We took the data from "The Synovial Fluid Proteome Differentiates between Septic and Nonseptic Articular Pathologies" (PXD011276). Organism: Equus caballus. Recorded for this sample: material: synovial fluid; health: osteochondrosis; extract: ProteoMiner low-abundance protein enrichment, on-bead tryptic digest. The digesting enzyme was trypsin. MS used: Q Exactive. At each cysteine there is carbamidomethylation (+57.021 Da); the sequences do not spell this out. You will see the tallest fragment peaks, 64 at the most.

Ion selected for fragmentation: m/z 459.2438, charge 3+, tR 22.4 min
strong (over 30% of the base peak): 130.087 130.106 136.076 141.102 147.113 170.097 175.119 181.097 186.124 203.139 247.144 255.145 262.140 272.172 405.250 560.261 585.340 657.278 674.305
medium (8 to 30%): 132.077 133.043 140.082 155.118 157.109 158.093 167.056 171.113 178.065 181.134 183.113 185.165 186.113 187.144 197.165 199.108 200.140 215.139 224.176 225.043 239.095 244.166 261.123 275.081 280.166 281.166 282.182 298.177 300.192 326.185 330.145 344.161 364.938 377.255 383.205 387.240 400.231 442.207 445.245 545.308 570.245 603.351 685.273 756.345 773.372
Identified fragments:
  175.119 y1
  272.172 y2
  400.231 y3
  560.261 y4
  674.305 y5
  773.372 y6
  405.250 b3
  603.351 b5
  157.109 y1-H2O
  158.093 y1-NH3
  255.145 y2-NH3
  383.205 y3-NH3
  657.278 y5-NH3
  756.345 y6-NH3
  224.176 b2-H2O
  387.240 b3-H2O
  585.340 b5-H2O
  377.255 a3
  171.113 int. PT-CO
  181.097 int. PT-H2O
  199.108 int. PT
  261.123 int. YP
  275.081 int. NC
  280.166 int. PTV-H2O
  298.177 int. PTV
  133.043 imm C(cam)
  136.076 imm Y
ID: KIYPTVNCQPR
Chance of being right: 99%
Other candidates: n/a
Modified residues: only the fixed ones; Precursor error: +1.3 ppm; Backbone bonds with an ion: 7 of 10; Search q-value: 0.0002; Protein match: Thiol proteinase inhibitor (KNG1, A0A5F5PUE2); Measured neutral mass: 1374.710 Da